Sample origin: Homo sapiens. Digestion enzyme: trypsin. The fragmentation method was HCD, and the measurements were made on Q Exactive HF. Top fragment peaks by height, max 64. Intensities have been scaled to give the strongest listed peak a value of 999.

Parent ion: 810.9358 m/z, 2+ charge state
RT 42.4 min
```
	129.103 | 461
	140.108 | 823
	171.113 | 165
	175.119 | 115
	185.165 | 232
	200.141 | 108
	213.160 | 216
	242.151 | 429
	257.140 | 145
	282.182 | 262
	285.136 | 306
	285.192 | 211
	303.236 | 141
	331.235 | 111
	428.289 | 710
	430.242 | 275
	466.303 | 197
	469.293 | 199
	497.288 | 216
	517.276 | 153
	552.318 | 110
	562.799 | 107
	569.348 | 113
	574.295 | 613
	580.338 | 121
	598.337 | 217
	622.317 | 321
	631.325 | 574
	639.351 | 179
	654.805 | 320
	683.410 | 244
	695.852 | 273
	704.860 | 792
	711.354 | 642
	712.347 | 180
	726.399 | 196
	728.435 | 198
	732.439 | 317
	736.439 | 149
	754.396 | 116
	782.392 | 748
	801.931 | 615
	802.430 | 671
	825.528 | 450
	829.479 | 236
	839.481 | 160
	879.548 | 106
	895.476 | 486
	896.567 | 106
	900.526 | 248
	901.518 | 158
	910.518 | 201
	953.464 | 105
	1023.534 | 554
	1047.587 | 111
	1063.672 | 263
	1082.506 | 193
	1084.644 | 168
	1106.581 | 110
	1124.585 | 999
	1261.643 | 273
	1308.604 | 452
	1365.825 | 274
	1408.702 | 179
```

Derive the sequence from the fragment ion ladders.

Precursor at m/z 810.9358 and 2+, hence neutral mass 1619.857 Da.

y ions, from the C-terminus, starting at water plus a proton (19.018):
y1 175.119: +156.101 = R
y? 430.242: +255.123 = a gap that this step does not resolve
y? 517.276: +87.034 = S
y? 574.295: +57.019 = G
y? 711.354: +137.059 = H
y? 782.392: +71.038 = A
y? 895.476: +113.084 = L/I
y? 1023.534: +128.058 = Q
y? 1124.585: +101.051 = T
y? 1261.643: +137.058 = H
y? 1408.702: +147.059 = F
Last y -> MH+ (whole peptide): 212.16 = maybe L/I + V; order not shown

The b-ion series, read from the N-terminus, with a start of 1.007 (one proton):
b2 213.160: +212.153 = maybe L/I + V; order not shown
b4 497.288: +284.128 = maybe F + H; order not shown
b5 598.337: +101.049 = T
b6 726.399: +128.062 = Q
b7 839.481: +113.082 = L/I
b8 910.518: +71.037 = A

Reading, N- to C-terminus: [212.153 Da]FHTQLAHGS[255.123 Da]R (unresolved stretches are given as masses). L is written for L/I.

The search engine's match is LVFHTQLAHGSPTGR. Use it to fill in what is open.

212.153 = LV (calculated 212.152)
255.123 = PTG (calculated 255.122)
Total: 1619.853 Da calculated, 1619.857 Da from the precursor.

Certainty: almost certain, 99%
Marked peaks: y11 = 1124.59 | y13++ = 704.86 | y8 = 782.39 | precursor-NH3++ = 802.43 | y7 = 711.35 | precursor-H2O++ = 801.93 | y6 = 574.30 | y12++ = 631.33 | y10 = 1023.53 | y9 = 895.48 | QL internal = 242.15 | y12-H2O++ = 622.32 | FH internal = 285.14 | y4 = 430.24 | y13-H2O++ = 695.85 | y12 = 1261.64 | a2 = 185.17 | b5 = 598.34 | b4 = 497.29 | b2 = 213.16 | b8 = 910.52 | a4 = 469.29 | b6 = 726.40 | y13 = 1408.70 | b7 = 839.48 | y5 = 517.28 | FH-CO internal = 257.14 | y14++ = 754.40 | y1 = 175.12 | y11-H2O = 1106.58 | y11++ = 562.80